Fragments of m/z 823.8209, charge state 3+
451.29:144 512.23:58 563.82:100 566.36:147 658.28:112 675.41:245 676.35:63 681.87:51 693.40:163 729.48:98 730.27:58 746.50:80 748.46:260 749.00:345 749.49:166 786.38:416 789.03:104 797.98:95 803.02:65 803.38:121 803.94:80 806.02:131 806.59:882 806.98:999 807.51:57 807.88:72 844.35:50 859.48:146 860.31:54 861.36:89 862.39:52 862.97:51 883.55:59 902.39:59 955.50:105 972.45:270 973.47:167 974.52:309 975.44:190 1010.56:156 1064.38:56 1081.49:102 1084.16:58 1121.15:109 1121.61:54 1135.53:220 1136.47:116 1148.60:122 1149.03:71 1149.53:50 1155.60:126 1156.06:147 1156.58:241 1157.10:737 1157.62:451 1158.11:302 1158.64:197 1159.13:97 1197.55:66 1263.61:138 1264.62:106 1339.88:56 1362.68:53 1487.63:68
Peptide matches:
1. (tmtpro)-NQGAALN(deam)GLAEEIK(tmtpro)K(tmtpro), 0.65
2. other, 0.35
Neutral mass: 2468.441 Da
Fragment matches:
451.29 144 y(1)
512.23 58 ?
563.82 100 b(9)-H2O++ or y(4)++
566.36 147 ?
658.28 112 b(4)-NH3
675.41 245 b(4)
676.35 63 b(4) isotope
681.87 51 ?
693.40 163 ?
729.48 98 ?
730.27 58 ?
746.50 80 b(5)
748.46 260 y(8)++
749.00 345 ?
749.49 166 ?
786.38 416 ?
789.03 104 ?
797.98 95 ?
803.02 65 ?
803.38 121 ?
803.94 80 ?
806.02 131 y(9)++
806.59 882 ?
806.98 999 ?
807.51 57 ?
807.88 72 ?
844.35 50 ?
859.48 146 b(6)
860.31 54 b(6) isotope
861.36 89 ?
862.39 52 ?
862.97 51 y(10)++
883.55 59 y(2)
902.39 59 ?
955.50 105 ?
972.45 270 ?
973.47 167 ?
974.52 309 b(7)
975.44 190 b(7) isotope
1010.56 156 b(14)++
1064.38 56 ?
1081.49 102 ?
1084.16 58 ?
1121.15 109 ?
1121.61 54 ?
1135.53 220 ?
1136.47 116 ?
1148.60 122 ?
1149.03 71 ?
1149.53 50 ?
1155.60 126 ?
1156.06 147 ?
1156.58 241 ?
1157.10 737 ?
1157.62 451 ?
1158.11 302 ?
1158.64 197 ?
1159.13 97 ?
1197.55 66 b(10)-H2O
1263.61 138 ?
1264.62 106 ?
1339.88 56 ?
1362.68 53 ?
1487.63 68 ?

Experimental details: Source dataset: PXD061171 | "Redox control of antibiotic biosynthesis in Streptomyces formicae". Source species: Streptomyces formicae. Recorded for this sample: material: whole-cell biomass; medium: SFM agar; time: 5 days growth. Digested with trypsin. Acquisition: CID on Orbitrap Eclipse. Low-resolution MS/MS; allow 0.5 m/z on fragment masses.